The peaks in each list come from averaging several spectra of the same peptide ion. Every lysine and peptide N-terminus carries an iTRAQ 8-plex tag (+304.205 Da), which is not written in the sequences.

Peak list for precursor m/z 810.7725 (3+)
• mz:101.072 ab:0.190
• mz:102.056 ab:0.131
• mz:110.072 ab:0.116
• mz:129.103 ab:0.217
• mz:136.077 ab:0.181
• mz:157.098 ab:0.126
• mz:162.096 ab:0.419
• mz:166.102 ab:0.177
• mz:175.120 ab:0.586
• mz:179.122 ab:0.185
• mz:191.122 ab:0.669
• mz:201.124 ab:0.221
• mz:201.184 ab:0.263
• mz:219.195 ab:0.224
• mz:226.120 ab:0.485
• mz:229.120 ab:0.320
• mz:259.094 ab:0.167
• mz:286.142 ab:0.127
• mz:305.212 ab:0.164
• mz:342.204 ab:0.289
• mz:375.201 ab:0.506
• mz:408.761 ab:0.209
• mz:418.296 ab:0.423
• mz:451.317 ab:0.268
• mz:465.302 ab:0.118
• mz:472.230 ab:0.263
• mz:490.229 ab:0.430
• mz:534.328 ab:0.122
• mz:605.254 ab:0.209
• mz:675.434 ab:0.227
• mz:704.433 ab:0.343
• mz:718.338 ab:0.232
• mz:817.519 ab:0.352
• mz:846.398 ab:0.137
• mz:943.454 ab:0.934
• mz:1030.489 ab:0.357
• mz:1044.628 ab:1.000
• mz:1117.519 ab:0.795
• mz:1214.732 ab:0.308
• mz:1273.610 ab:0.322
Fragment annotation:
b7+: 1044.63
y8+: 943.45
y10+: 1117.52
y1+: 175.12
y3+: 375.20
int PQ: 226.12
y4+: 490.23
b1+: 418.30
y9+: 1030.49
y12+: 1273.61
int LD: 229.12
b9+: 1214.73
int LLD: 342.20
y8++: 472.23
y6+: 718.34
int LD-CO: 201.12
int GV-CO: 129.10
y5+: 605.25
immonium Q: 101.07
cleaved tag: 305.21
y7+: 846.40
immonium E: 102.06
int DGI: 286.14
int GV: 157.10
Best candidate: IDGILLDLGVSSPQLDDAER
Est. probability: 99%
Molecular formula: C98[13C]7H176N27[15N]O37
Calculated monoisotopic mass: 2429.2956 Da
Intensity explained: 68%
Bond coverage: 13 of 19
Source protein: Ribosomal RNA small subunit methyltransferase H (rsmH, P60390)
Protein positions: 95-114

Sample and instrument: Material from Escherichia coli was analysed. The method of fragmentation was HCD.